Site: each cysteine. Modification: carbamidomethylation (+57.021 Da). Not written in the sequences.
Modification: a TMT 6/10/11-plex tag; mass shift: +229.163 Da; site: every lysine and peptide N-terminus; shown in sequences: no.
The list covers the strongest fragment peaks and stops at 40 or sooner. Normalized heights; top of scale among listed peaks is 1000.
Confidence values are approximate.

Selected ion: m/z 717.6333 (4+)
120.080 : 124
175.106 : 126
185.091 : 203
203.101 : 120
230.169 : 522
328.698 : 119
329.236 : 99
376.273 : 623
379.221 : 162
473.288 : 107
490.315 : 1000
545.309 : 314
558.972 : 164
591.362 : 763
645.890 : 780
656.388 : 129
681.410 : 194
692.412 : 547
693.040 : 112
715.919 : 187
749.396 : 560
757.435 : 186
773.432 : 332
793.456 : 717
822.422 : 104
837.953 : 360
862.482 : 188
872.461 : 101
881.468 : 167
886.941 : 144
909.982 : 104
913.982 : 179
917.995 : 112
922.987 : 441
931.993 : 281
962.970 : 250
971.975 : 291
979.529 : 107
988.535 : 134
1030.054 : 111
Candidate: VTDFGIAKASN[Deamidated]ES[Phospho]TITTTNK picked at isotope +1
How sure: 85%
Other candidates: none in contention
Chemical formula: C113[13C]12H208N26[15N]3O44P
Calculated mass: 2865.4981 Da
Matched intensity: 78%
From protein: Probable serine/threonine-protein kinase CA_C1728 (CA_C1728, Q97IC2)
Protein positions: 149-168
Organism: Clostridium acetobutylicum
Stretches of unproven order: T2-D3, F4-G5, A7-K8, S10-I15
Peak identities: y1+ 376.273, y2+ 490.315, y3+ 591.362, y4+ 692.412, y5+ 793.456, b1+ 329.236, b3+ 545.309, b5+ 749.396, b6+ 862.482, b8++ 645.890, b9++ 681.410, y2-NH3+ 473.288, b10-H2O++ 715.919, b11-H2O++ 773.432, b12-H2O++ 837.953, b13-H3PO4++ 881.468, b14-H3PO4++ 931.993, b14-H2O++ 971.975, b15-H3PO4++ 988.535, internal-TT-CO 175.106, internal-TT-H2O 185.091, internal-TT 203.101, immonium F 120.080, intact tag 230.169

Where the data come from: Sample species: Clostridium acetobutylicum. Recorded for this sample: medium: P2 fermentation medium. The proteins were cleaved with trypsin. Instrument: Q Exactive (fragmentation by HCD).